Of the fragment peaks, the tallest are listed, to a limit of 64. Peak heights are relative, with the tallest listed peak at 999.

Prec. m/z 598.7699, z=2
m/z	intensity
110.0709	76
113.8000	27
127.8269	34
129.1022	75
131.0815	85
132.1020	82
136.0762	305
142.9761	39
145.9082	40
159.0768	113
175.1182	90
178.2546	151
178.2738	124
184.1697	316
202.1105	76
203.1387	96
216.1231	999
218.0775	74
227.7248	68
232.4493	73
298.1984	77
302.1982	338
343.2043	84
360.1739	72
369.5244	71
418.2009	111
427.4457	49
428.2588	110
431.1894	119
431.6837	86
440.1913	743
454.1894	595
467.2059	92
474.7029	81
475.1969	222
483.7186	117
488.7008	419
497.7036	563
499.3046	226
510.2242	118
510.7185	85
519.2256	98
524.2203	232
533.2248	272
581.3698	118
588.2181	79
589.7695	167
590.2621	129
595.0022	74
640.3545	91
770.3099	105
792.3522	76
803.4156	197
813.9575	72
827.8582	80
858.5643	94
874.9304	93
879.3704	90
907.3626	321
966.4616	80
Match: DDYYRGHSAL (0.99)
Modified residues: none; Error: -0.5 ppm; Backbone bonds with an ion: 6 of 9; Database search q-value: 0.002; Protein's organism: Homo sapiens
Assignments:
imm(H) 110.0709
y(1) 132.1020
imm(Y) 136.0762
y(2) 203.1387
b(7)++ 454.1894
b(8)-H2O++ 488.7008
b(8)++ 497.7036
b(9)-H2O++ 524.2203
b(9)++ 533.2248
parent-H2O++ 589.7695
parent-NH3++ 590.2621
y(6) 640.3545
b(6) 770.3099
y(7) 803.4156
a(7) 879.3704
b(7) 907.3626

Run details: The material is from Homo sapiens. Sample conditions: clinical group: acute myeloid leukemia; extract: HLA-bound peptides (immunoprecipitation). The workflow contained no protease digestion step. Precursors were fragmented using HCD.